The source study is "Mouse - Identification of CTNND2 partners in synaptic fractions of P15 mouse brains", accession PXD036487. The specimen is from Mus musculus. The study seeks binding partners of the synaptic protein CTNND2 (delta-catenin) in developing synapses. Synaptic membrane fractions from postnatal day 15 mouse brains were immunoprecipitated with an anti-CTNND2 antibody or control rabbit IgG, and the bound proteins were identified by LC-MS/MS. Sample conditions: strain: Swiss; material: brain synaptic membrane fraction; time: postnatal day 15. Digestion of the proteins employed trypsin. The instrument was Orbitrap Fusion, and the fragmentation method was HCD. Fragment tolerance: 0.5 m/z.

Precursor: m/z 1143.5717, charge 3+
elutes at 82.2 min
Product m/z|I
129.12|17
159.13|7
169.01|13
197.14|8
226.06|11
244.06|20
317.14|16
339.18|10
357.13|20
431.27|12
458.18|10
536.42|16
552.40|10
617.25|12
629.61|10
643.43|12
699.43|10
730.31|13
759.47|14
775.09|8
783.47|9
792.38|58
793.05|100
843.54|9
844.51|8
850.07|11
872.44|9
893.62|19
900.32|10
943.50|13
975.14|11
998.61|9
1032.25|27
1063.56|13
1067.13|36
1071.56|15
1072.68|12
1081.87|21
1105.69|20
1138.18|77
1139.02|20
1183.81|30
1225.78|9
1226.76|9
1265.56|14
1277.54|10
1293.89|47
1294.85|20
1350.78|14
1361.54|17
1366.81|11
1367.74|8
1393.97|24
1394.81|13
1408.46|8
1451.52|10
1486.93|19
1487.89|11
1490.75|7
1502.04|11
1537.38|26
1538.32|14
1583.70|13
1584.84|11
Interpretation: DKITGQSLGYGFVNYSDPNDADKAINTLNGLK (99%)
Calculated monoisotopic mass: 3427.6896 Da
Error: +1.1 ppm
Matched intensity: 49%
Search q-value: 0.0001
From protein: ELAV-like protein 3 (Elavl3, Q60900)
Position in protein: 73-104
Taxon: Mus musculus
Stretches of unproven order: D1-K2, G5-Q6, G11-F12, V13-N14, P18-D22, N26-L28, G30-K32
Fragment annotation:
792.38	y_15²⁺
1293.89	y_24²⁺
1183.81	y_22²⁺
1032.25	y_19²⁺ or b_29-H2O³⁺
1393.97	y_26²⁺
1081.87	y_20²⁺
244.06	b_2
357.13	b_3
893.62	y_17²⁺
129.12	y_1-H2O
317.14	y_3
536.42	y_10²⁺
1071.56	y_10
1265.56	y_23²⁺
759.47	y_7
1583.70	y_15
943.50	y_9
730.31	b_7
1063.56	b_10
431.27	y_4
1072.68	y_10 M+1
975.14	y_18²⁺
850.07	y_16²⁺
1584.84	y_15 M+1
226.06	b_2-H2O
339.18	b_3-H2O
458.18	b_4
900.32	b_9
872.44	y_8
843.54	b_8
1490.75	b_28-H2O²⁺
159.13	y_3²⁺